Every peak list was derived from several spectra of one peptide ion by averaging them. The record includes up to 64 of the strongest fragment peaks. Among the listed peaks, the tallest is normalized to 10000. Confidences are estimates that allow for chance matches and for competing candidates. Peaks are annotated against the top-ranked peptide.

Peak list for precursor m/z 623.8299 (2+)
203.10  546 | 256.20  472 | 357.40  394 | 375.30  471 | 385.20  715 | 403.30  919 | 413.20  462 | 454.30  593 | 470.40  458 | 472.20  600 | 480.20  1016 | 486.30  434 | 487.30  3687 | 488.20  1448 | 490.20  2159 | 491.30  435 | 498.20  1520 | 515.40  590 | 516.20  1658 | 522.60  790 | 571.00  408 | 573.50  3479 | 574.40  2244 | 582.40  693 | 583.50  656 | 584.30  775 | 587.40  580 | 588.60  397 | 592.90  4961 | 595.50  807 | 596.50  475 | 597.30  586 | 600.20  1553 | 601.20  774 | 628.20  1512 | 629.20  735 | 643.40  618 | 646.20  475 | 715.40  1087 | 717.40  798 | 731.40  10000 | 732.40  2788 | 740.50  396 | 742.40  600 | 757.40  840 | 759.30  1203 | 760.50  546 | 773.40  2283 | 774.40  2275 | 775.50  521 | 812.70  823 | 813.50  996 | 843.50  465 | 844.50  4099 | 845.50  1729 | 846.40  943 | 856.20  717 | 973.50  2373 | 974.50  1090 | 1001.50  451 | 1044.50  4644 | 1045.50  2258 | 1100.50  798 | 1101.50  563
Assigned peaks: y4 = 490.20, y6 +IQ = 731.40, y7 +I = 844.50, y8 +E = 973.50, y8^2+ = 487.30, y9 +A = 1044.50, y10^2+ +T = 573.50, b2 +TT = 203.10, b4 +AE = 403.30, b5 +I = 516.20, b7 +IQ = 757.40, b9 +DE = 1001.50, b10 +V = 1100.50, y4-H2O = 472.20, y5-H2O = 600.20, b3-H2O = 256.20, b4-H2O = 385.20, b5-H2O = 498.20, b7-NH3 = 740.50, y4 M+1 = 491.30, y6 M+1 = 732.40, y7 M+1 = 845.50, y8 M+1 = 974.50, y9 M+1 = 1045.50, b10 M+1 = 1101.50
Shortlist:
#1 TTAEIIQDEVK [99%]
Modifications: none | Formula: C53H91N13O21 | Bonds covered: 8 of 10 | Protein match: ABC transporter ATP-binding protein ModF (modF, P31060) | Location: 101-111 | Species: Escherichia coli

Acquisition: Sample species: Escherichia coli. Method used for fragmentation: CID. The fragment scans are low resolution (about ±0.5 m/z).